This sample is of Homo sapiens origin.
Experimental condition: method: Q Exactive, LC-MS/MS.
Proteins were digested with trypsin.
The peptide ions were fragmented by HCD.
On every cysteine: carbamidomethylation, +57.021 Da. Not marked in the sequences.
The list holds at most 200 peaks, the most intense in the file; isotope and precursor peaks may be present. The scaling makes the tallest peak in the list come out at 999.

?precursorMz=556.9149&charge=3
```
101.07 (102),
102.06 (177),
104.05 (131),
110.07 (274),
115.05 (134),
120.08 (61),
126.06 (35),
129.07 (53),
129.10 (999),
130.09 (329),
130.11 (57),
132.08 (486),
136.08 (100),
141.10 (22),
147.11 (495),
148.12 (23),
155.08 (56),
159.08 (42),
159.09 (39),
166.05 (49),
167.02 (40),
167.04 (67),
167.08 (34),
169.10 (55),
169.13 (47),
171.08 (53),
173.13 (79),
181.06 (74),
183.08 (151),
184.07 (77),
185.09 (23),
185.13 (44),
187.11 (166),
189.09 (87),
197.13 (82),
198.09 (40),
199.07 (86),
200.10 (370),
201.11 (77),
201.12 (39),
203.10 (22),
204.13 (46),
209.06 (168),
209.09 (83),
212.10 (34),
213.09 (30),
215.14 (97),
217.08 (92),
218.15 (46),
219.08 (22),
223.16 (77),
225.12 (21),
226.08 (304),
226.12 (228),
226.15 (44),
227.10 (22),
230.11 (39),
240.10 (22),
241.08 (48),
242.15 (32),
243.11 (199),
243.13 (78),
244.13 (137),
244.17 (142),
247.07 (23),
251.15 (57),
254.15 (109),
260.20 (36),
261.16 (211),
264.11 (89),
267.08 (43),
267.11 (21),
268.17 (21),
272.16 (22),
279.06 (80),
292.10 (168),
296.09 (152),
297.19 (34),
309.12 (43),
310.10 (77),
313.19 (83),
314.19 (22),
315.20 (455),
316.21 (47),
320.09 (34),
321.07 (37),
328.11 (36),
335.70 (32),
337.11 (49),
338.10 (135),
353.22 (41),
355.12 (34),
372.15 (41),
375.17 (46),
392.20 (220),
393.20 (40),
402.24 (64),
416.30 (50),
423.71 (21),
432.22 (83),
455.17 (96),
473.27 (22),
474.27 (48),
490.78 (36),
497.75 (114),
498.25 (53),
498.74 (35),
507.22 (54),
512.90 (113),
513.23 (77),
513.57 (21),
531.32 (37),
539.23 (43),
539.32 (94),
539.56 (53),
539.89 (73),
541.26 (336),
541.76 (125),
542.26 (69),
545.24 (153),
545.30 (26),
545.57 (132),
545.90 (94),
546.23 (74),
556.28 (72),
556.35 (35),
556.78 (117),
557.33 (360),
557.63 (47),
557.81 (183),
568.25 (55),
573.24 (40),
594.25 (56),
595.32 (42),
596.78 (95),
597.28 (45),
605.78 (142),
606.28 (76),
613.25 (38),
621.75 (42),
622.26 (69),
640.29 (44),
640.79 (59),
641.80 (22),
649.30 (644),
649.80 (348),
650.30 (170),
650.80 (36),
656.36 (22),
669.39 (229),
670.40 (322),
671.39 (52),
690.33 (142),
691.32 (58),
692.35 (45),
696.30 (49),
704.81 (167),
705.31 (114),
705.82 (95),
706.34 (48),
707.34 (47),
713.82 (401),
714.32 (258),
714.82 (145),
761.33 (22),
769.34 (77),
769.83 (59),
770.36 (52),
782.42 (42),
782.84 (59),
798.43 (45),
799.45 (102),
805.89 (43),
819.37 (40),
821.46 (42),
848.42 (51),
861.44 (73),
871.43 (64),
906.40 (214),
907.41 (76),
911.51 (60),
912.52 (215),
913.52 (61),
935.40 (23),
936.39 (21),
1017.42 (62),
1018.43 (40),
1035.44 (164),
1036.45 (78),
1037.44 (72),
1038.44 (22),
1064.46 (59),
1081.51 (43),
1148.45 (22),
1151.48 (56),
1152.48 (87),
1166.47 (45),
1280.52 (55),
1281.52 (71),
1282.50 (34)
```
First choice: NQESESMRLSDMNK, 0.99
Modifications: none | Chemical formula: C64H109N21O27S2 | Calculated mass: 1667.7243 Da | Mass error: -0.9 ppm | Species: Homo sapiens | Precursor neutral mass: 1667.723 Da
Marked peaks:
Imm-Q 101.07
Imm-E 102.06
Imm-M 104.05
y1-H2O 129.10
y1-NH3 130.09
y1-H2O isotope 130.11
y1 147.11
y1 isotope 148.12
b2-NH3 226.08
b2 243.11
y2-NH3 244.13
y2 261.16
b3-NH3 355.12
b3 372.15
y3-NH3 375.17
y3 392.20
y3 isotope 393.20
y7-NH3^2+ 423.71
y7^2+ 432.22
y8^2+ 497.75
y8^2+ isotope 498.25
y4 507.22
y9^2+ 541.26
y9^2+ isotope 541.76
y9^2+ 2nd isotope 542.26
b10-NH3^2+ 573.24
y5 594.25
y10-H2O^2+ 596.78
y10-H2O^2+ isotope 597.28
y10^2+ 605.78
y10^2+ isotope 606.28
y11-H2O^2+ 640.29
y11-NH3^2+ 640.79
y11^2+ 649.30
y11^2+ isotope 649.80
y11^2+ 2nd isotope 650.30
y11^2+ 3rd isotope 650.80
y12-H2O^2+ 704.81
y12^2+ 713.82
y12^2+ isotope 714.32
y12^2+ 2nd isotope 714.82
y13-NH3^2+ 769.34
y13-NH3^2+ isotope 769.83
y9 1081.51